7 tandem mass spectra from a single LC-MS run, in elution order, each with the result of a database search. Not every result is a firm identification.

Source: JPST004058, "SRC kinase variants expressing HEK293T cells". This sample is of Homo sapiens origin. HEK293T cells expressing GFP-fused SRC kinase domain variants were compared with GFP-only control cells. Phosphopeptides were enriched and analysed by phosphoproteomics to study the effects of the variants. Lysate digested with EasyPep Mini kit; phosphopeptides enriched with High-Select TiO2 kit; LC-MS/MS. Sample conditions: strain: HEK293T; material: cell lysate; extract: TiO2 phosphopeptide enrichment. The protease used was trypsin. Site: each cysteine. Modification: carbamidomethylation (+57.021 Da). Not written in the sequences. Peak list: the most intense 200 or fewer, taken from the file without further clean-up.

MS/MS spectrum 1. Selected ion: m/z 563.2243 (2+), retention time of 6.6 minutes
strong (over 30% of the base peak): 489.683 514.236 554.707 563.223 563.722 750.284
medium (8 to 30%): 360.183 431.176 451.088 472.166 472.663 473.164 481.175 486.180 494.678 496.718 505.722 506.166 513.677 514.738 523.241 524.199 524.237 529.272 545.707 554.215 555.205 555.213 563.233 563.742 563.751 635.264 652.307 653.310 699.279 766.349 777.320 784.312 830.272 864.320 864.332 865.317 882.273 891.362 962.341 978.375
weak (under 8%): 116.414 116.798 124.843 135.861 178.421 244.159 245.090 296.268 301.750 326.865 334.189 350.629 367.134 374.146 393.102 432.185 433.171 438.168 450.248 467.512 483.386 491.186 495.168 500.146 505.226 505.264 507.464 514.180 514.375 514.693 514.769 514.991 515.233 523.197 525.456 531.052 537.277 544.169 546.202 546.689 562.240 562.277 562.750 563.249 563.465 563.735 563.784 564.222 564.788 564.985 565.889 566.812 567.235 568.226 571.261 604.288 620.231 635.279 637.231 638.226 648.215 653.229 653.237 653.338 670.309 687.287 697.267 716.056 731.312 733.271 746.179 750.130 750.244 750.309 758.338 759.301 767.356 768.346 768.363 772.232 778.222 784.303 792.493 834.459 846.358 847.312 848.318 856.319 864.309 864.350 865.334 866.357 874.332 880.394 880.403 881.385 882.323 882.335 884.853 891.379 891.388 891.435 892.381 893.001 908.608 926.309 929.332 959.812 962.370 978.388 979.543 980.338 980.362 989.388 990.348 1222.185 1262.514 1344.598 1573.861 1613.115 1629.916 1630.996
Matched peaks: y5 at 635.264, y6 +D at 750.284, y7 +N at 864.320, y8 +N at 978.375, y8²⁺ at 489.683, b4 at 491.186, b7 +SHS[Phospho] at 882.273, y4-H3PO4 at 450.248, y5-H3PO4 at 537.277, y6-H3PO4 at 652.307, y6-NH3²⁺ at 367.134, y7-H3PO4 at 766.349, y7-NH3 at 847.312, y8-H3PO4 at 880.394, y8-NH3²⁺ at 481.175, b2-NH3 at 245.090, b6-H2O at 697.267, b7-H3PO4 at 784.303, p-H3PO4²⁺ at 514.236, p-H2O²⁺ at 554.215, p-NH3²⁺ at 554.707, p²⁺ at 563.223, p-H3PO4²⁺ M+1 at 514.738, p-NH3²⁺ M+1 at 555.205, p-NH3²⁺ M+1 at 555.213, y7-H3PO4 M+1 at 767.356, y7 M+1 at 865.317
Plausible peptides:
1) FNNDSHS[Phospho]PK, 95%
2) FNNDS[Phospho]HSPK, 5%

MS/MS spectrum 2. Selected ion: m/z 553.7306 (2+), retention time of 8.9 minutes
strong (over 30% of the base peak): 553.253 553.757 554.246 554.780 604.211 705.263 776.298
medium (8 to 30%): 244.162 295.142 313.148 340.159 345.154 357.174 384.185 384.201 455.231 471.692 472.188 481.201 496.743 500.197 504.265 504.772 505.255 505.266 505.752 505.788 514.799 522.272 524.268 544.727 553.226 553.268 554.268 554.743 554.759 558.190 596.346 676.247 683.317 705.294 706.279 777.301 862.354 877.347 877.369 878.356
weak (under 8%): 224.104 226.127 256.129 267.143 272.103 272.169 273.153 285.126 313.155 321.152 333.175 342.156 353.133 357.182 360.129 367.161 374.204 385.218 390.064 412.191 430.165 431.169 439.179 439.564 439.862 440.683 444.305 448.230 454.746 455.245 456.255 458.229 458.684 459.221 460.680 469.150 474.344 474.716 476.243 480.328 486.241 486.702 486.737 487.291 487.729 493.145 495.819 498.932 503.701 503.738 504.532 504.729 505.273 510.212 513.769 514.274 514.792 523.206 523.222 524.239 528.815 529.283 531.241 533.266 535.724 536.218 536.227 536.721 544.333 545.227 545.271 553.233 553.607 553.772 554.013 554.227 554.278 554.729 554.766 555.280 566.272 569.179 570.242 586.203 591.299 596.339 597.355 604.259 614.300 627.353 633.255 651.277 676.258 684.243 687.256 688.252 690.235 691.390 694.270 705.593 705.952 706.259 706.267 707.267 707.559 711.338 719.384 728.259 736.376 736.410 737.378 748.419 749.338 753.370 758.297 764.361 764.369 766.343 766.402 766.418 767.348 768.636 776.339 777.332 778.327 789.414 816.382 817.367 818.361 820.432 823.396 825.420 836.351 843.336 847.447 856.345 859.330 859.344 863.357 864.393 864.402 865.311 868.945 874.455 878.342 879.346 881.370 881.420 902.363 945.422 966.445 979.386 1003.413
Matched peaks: y4 at 604.211, y5 +T at 705.263, y5²⁺ at 353.133, y6 +A at 776.298, y7 +T at 877.347, y7²⁺ at 439.179, y4-H2O at 586.203, y5-H2O at 687.256, y6-H2O at 758.297, y7-H2O at 859.330, y7-H2O²⁺ at 430.165, b4-H2O at 313.148, b5-H2O at 384.185, b7-H2O at 728.259, p-H2O²⁺ at 544.727, p-H2O²⁺ M+1 at 545.227, y6 M+1 at 777.301, y7 M+1 at 878.356
Plausible peptides:
1) AGTTATY[Phospho]EGR, 90%

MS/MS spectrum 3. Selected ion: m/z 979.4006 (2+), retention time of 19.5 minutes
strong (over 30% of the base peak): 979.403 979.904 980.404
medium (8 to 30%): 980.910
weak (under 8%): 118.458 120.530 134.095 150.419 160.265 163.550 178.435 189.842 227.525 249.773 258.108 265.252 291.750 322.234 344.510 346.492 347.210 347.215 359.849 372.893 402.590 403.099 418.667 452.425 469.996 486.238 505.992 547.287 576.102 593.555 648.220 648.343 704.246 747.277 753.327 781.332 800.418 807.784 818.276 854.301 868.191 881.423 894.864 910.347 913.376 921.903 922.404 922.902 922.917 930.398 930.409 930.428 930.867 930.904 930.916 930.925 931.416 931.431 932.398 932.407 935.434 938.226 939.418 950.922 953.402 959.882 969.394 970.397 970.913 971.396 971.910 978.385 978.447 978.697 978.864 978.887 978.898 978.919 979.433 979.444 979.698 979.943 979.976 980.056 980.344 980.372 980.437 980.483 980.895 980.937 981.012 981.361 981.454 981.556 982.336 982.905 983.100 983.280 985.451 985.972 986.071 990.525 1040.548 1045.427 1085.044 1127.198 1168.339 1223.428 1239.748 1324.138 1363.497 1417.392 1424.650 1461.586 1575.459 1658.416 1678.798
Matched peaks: y3 +ATR at 347.210, y5 +EA at 547.287, y6 +T at 648.343, y9 +ETS[Phospho] at 1045.427, b7 at 913.376, b6-NH3 at 781.332, p-H3PO4²⁺ at 930.409, p-H2O²⁺ at 970.397, p-NH3²⁺ at 970.913, p²⁺ at 979.403, p-H3PO4²⁺ M+1 at 930.904
Plausible peptides:
1) VY[Phospho]RIEGDETS[Phospho]TEAATR, 45%
2) VY[Phospho]RIEGDET[Phospho]STEAATR, 35%
3) VY[Phospho]RIEGDETST[Phospho]EAATR, 5%

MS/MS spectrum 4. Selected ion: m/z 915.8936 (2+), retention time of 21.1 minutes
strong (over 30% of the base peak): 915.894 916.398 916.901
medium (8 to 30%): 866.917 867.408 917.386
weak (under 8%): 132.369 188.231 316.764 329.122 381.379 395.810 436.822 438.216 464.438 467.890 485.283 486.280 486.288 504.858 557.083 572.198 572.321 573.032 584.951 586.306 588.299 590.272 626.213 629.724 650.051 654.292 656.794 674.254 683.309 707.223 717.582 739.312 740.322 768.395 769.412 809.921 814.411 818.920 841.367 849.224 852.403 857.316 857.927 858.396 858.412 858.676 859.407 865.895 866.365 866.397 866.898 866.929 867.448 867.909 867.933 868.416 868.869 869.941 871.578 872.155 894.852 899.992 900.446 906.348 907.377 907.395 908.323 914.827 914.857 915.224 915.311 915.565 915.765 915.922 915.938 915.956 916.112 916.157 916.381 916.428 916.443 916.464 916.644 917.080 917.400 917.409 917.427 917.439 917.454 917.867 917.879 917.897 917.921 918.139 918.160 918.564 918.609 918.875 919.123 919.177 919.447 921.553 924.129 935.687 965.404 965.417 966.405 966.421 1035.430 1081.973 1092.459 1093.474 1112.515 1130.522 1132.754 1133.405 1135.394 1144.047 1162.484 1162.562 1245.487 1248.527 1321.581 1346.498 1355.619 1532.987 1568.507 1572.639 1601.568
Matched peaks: y5 at 485.283, y6 +S at 572.321, y7 +S[Phospho] at 739.312, y9 +PE at 965.404, y11 +IS[Phospho] at 1245.487, b7 at 866.365, b9 +PE at 1092.459, b11 +S[Phospho]S at 1346.498, b7-H3PO4 at 768.395, b11-H3PO4 at 1248.527, p-H3PO4²⁺ at 866.898, p-NH3²⁺ at 907.377, p²⁺ at 915.894, y7 M+1 at 740.322, y9 M+1 at 966.405
Plausible peptides:
1) RVTNDIS[Phospho]PES[Phospho]SPGVGR, 75%
2) RVTNDIS[Phospho]PESS[Phospho]PGVGR, 15%

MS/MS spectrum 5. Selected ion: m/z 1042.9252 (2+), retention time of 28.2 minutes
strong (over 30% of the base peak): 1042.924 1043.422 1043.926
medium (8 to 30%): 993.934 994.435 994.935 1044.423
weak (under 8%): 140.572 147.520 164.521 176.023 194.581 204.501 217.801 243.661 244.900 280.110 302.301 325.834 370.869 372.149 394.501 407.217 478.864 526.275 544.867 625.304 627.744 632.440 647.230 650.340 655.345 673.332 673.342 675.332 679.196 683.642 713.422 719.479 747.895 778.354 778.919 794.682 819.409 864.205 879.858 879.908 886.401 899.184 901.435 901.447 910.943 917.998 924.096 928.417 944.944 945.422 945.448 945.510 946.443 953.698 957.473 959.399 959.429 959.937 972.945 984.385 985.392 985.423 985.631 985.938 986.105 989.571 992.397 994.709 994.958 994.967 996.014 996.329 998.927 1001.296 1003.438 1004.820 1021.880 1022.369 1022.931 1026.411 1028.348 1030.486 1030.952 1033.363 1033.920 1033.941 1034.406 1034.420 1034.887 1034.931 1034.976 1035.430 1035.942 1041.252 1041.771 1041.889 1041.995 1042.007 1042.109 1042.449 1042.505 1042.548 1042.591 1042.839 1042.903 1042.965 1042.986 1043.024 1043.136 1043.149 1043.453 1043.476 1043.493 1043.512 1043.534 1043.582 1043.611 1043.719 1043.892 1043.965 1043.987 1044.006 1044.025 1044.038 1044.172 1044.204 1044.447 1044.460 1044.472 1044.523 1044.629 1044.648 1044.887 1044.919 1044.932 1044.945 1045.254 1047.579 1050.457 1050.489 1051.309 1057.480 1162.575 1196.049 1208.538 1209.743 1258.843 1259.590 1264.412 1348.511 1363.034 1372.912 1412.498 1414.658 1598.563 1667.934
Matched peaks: y6 at 673.332, y8 +LD at 901.435, y11 +TEQ at 1259.590, y16²⁺ at 959.429, b5 at 679.196, b11 at 1412.498, b13 +EG at 1598.563, y5-H2O at 526.275, p-H3PO4²⁺ at 993.934, p-H2O²⁺ at 1033.920, p-NH3²⁺ at 1034.406, p²⁺ at 1042.924, y16²⁺ M+1 at 959.937, p-H3PO4²⁺ M+1 at 994.435, p-H3PO4²⁺ M+2 at 994.935, p-H2O²⁺ M+1 at 1034.420
Plausible peptides:
1) S[Phospho]RTSS[Phospho]FTEQLDEGTPNR, 30%
2) S[Phospho]RTS[Phospho]SFTEQLDEGTPNR, 30%
3) S[Phospho]RT[Phospho]SSFTEQLDEGTPNR, 15%
4) other, 25%

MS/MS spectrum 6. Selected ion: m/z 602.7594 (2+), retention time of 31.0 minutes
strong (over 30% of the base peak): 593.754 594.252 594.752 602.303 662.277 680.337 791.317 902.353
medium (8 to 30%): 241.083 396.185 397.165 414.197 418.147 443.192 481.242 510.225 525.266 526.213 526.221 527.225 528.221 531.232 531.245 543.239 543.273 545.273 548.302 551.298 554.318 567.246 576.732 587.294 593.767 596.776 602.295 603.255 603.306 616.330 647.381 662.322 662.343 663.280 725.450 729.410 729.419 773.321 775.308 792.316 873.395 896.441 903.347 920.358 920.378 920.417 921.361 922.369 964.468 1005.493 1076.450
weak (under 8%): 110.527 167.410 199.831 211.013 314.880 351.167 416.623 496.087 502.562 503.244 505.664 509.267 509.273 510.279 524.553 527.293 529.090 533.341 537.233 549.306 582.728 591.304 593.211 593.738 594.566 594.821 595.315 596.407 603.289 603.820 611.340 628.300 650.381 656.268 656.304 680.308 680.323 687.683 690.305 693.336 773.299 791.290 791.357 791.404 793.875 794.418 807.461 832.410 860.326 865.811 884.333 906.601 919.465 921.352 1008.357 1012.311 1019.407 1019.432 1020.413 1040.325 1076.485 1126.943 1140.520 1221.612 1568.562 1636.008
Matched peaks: y2 +Y[Phospho]R at 418.147, y3 +L at 531.232, y4 +M at 662.277, y5 +E at 791.317, y6 +E at 920.358, y7 +V at 1019.432, y7²⁺ at 510.225, y8 +G at 1076.450, b4 at 414.197, b5 +E at 543.239, y5-H2O at 773.299, y6-H2O at 902.353, b4-H2O at 396.185, b4-NH3 at 397.165, b5-NH3 at 526.213, b6-H2O at 656.268, p-H2O²⁺ at 593.754, p-H2O²⁺ M+1 at 594.252, p-H2O²⁺ M+2 at 594.752, y4 M+1 at 663.280, y5 M+1 at 792.316
Plausible peptides:
1) QGVEEMLY[Phospho]R, 99%

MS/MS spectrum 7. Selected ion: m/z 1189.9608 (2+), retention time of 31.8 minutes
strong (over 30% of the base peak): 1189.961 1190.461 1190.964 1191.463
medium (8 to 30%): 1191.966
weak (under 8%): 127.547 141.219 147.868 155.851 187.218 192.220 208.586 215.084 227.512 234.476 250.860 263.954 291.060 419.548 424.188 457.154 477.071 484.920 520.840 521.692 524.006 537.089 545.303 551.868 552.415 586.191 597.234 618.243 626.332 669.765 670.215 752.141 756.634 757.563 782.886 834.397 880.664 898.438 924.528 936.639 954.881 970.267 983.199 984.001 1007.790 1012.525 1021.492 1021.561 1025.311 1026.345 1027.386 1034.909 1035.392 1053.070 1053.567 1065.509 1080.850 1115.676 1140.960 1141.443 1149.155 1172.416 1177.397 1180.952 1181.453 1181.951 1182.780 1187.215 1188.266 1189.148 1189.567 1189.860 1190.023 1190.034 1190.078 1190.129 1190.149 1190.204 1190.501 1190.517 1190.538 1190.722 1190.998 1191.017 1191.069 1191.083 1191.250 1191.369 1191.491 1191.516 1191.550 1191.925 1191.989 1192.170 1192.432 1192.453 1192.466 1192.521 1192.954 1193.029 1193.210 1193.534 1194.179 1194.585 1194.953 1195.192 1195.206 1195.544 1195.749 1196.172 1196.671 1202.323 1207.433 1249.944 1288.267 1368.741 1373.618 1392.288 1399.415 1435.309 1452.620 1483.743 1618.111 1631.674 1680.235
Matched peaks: y5 at 545.303, y8 +THD at 898.438, y15²⁺ at 954.881, y16²⁺ +C at 1034.909, b4 at 586.191, y12-H2O at 1452.620, p-H3PO4²⁺ at 1140.960, p-H2O²⁺ at 1180.952, p²⁺ at 1189.961, p-H2O²⁺ M+1 at 1181.453, p-H2O²⁺ M+2 at 1181.951
Plausible peptides:
1) FYCDYCDTY[Phospho]LTHDSPSVR, 60%
2) FYCDY[Phospho]CDTYLTHDSPSVR, 25%
3) other, 15%